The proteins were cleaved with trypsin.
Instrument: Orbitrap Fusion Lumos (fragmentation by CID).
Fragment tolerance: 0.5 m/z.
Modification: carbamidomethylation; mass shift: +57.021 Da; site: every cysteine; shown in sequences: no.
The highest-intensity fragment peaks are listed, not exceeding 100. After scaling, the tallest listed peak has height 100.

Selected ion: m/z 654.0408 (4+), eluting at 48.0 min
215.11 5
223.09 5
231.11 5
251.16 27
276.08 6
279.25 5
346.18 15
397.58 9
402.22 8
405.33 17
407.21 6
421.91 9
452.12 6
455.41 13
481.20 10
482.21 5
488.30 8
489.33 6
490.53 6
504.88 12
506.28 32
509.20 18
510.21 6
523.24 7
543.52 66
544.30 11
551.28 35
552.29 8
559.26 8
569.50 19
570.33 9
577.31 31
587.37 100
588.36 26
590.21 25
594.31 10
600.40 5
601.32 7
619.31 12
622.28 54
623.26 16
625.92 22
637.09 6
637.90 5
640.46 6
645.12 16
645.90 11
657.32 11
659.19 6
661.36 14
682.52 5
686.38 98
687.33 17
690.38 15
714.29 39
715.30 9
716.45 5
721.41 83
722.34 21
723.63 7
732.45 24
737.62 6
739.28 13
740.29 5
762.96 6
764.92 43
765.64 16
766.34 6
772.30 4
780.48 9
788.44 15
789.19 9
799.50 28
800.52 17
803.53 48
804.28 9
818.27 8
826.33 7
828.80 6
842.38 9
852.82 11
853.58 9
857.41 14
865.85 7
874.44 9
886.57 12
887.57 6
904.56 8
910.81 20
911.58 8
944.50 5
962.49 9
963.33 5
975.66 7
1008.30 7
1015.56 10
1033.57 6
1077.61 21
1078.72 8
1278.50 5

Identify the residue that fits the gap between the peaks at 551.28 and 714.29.
Taking the difference yields 163.01, in agreement with tyrosine (Y), residue mass 163.06.

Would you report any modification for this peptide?
Modifications to report: none.

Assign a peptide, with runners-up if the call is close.
HLSMMGHDVEIYDAGDKYGGMMR [0.99]

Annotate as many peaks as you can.
y10(2+) = 543.52; y14(2+) = 803.53; b13(2+) = 764.92; y6 = 714.29; y5 = 551.28; b2 = 251.16; b11(2+) = 625.92; y16(2+) = 910.81; b10(2+) = 569.50; y13(2+) = 739.28; b8(2+) or y12(3+) = 455.41; b9(2+) = 504.88; b16(2+) = 886.57; y15(2+) = 852.82; b6 = 657.32; y6 iso1 = 715.30; b7(2+) = 397.58; y7 = 842.38; y7(2+) = 421.91; y5 iso1 = 552.29; b9 = 1008.30; b15(2+) = 828.80; b5 = 600.40; a2 = 223.09